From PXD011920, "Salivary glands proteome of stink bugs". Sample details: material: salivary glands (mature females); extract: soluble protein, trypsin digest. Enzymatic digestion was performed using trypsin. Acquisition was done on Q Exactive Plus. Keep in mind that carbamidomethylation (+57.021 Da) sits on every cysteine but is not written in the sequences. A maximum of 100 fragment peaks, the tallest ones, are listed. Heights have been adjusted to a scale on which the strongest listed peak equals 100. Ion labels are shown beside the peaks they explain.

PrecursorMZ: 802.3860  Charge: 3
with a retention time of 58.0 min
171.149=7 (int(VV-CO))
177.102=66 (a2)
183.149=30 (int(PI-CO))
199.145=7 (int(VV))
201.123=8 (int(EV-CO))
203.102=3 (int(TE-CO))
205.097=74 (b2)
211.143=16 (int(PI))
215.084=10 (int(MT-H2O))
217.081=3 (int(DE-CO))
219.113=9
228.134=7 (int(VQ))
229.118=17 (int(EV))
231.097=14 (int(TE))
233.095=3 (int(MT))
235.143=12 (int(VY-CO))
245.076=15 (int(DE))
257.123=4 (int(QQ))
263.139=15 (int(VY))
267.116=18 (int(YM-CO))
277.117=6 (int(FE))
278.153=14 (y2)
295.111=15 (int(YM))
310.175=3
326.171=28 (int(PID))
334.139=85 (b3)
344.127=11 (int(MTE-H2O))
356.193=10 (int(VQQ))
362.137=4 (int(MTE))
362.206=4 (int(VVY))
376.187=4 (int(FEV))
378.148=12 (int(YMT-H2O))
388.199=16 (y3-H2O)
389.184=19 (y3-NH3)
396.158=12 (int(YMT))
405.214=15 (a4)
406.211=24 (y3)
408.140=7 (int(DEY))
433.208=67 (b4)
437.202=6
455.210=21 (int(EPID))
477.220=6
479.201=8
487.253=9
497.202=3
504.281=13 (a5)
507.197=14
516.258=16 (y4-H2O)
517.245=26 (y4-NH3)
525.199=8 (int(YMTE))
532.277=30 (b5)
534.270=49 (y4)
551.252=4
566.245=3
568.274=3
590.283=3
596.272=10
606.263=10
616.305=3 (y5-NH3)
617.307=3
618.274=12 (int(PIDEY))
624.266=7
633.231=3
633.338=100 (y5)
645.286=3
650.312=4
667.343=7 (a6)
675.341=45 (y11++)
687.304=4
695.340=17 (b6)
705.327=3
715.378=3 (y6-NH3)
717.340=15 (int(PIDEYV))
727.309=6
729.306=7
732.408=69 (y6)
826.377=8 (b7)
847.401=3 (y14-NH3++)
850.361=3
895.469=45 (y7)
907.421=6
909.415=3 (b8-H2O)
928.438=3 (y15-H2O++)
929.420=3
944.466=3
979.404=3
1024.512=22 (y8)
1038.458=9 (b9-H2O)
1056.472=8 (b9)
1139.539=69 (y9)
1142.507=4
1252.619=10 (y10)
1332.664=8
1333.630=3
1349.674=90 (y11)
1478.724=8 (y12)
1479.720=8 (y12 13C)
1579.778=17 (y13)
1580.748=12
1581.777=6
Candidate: GFEVVYMTEPIDEYVVQQMK (confidence 99%)
PTMs: none
Precursor error: +1.3 ppm
Intensity explained: 89%
Bond coverage: 17 of 19
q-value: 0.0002
Precursor neutral mass: 2404.136 Da